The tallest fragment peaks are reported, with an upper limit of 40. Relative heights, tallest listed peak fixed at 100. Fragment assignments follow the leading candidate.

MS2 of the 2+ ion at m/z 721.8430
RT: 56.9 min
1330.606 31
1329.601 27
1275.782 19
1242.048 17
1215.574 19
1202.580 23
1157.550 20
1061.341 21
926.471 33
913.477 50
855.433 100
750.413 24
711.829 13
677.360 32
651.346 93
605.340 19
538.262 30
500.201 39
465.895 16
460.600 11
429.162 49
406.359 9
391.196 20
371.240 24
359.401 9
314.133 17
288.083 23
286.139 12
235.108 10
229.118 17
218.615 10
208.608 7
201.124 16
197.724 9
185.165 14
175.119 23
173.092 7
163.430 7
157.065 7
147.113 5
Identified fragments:
y1 175.119
y3 391.196
y4 538.262
y5 651.346
y6 750.413
y7 913.477
y9 1157.550
y11 1329.601
b2 229.118
b3 286.139
a2 201.124
int DGD 288.083
y11+i 1330.606
Best candidate: LDGDEYVIFSER
P(correct): 0.99
PTMs: none
Formula: C64H95N15O23
Calculated mass: 1441.6725 Da
Precursor error: -0.7 ppm
Matched intensity: 42%
Cleavages seen: 9 of 11
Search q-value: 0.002
Observed mass: 1441.671 Da

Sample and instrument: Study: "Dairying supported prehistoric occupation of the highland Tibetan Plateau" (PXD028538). Sample conditions: extract: SP3 protein extraction, tryptic peptides. Peptides were produced with trypsin as the protease. Instrument: Q Exactive.